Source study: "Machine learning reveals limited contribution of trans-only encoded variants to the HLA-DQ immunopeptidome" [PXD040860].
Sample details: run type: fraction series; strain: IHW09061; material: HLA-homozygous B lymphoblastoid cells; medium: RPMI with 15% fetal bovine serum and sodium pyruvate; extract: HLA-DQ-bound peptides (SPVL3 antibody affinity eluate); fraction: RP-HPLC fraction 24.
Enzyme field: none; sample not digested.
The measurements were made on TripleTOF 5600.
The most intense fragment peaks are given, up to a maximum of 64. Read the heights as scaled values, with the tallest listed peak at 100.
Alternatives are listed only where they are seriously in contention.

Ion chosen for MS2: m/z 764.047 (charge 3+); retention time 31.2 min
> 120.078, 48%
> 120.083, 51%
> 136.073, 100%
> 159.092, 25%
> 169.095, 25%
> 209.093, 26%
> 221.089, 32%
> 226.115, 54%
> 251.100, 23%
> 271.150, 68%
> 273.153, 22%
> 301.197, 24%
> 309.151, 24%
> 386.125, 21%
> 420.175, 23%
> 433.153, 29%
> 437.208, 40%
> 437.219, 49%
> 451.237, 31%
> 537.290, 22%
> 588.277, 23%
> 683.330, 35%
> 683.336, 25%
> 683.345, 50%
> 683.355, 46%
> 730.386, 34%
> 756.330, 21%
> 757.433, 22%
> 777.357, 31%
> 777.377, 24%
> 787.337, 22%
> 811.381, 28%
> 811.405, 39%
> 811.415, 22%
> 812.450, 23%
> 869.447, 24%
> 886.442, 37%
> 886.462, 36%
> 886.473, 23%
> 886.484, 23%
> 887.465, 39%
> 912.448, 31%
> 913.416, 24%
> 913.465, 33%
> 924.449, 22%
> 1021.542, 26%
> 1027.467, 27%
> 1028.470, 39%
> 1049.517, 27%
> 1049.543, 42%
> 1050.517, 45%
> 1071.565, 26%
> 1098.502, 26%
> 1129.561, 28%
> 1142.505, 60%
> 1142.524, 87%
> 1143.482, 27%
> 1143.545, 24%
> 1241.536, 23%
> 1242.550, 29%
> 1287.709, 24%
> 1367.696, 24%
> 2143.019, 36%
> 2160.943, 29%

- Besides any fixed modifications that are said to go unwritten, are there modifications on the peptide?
  No, none.

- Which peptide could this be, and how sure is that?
  EPRFISVGYVDDTQFVRFD
Assignment confidence: high

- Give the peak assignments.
  437.22	y3
683.36	y5
811.41	y6
912.45	y7
1027.47	y8
1142.51	y9
730.39	b6
886.47	b8
1049.54	b9
2143.02	y18-H2O
209.09	b2-H2O
869.45	b8-NH3
1021.54	a9
120.08	F immonium
136.07	Y immonium

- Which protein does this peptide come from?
  HLA class I histocompatibility antigen, B alpha chain (HLA-B, P01889), residues 43 to 61; number of other genes with the same peptide: 3.

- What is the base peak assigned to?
  Peak m/z 136.073 -> Y immonium: the immonium ion of tyrosine.

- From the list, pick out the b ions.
  b6, b8 and b9.